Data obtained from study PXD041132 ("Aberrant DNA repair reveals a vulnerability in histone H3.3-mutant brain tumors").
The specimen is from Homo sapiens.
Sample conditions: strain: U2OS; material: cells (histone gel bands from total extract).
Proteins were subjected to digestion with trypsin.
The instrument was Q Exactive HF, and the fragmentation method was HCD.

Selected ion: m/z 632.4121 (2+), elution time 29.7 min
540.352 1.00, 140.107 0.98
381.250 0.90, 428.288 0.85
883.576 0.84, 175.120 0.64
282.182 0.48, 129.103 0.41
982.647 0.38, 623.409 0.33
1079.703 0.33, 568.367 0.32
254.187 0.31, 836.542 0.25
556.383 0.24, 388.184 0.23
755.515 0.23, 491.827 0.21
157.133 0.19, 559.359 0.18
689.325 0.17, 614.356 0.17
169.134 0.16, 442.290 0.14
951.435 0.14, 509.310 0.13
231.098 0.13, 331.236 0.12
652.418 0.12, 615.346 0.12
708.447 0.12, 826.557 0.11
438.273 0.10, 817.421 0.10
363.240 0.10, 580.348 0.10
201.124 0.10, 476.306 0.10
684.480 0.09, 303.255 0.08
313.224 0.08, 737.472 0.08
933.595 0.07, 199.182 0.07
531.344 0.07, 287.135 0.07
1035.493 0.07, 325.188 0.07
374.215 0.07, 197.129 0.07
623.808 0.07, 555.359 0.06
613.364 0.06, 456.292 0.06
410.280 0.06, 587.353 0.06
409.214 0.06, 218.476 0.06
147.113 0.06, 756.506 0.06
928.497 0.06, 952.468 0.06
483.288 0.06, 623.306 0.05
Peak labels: {"y1-H2O": 129.103, "y1": 147.113, "a1": 157.133, "internal PV-CO": 169.134, "internal PV": 197.129, "a2": 254.187, "b2": 282.182, "y2-H2O": 313.224, "internal PVGA": 325.188, "y2": 331.236, "b3-H2O": 363.240, "b3": 381.250, "y3-H2O": 410.280, "y3": 428.288, "b4": 438.273, "y8(2+)": 442.290, "y9(2+)": 491.827, "b5": 509.310, "y10(2+)": 540.352, "y4": 556.383, "b10(2+)": 559.359, "b6": 580.348, "prec-H2O(2+)": 623.409, "y5": 684.480, "b7": 708.447, "y6": 755.515, "y7": 826.557, "b8": 836.542, "y8": 883.576, "b9": 933.595, "y9": 982.647, "y10": 1079.703}
Likeliest peptide: K[Propionyl]PVGAAKKPK[Propionyl]K (0.90)
Molecular formula: C59H106N16O14; Mass error: +1.7 ppm; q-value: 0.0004; Taxon: Homo sapiens; Precursor neutral mass: 1262.810 Da; Order taken from the database: none